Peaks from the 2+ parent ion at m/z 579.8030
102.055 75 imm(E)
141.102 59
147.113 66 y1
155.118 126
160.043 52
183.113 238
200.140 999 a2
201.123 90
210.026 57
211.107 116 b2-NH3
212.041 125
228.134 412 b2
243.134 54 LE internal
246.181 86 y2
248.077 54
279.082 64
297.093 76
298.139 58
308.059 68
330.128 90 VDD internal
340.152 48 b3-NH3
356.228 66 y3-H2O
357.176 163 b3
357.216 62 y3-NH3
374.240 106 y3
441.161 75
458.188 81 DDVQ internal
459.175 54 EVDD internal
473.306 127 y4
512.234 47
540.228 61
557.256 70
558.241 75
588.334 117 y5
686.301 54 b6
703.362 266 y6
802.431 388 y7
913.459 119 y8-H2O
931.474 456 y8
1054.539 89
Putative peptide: NLEVDDVQVK [high]
Modified residues: none
Calculated monoisotopic mass: 1157.5928 Da
Bond coverage: 8 of 9
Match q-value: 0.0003
Precursor neutral mass: 1157.591 Da
Residues the ladder does not order: N1-L2

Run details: Protease for the digest: trypsin. MS instrument: Q Exactive | fragmentation: HCD.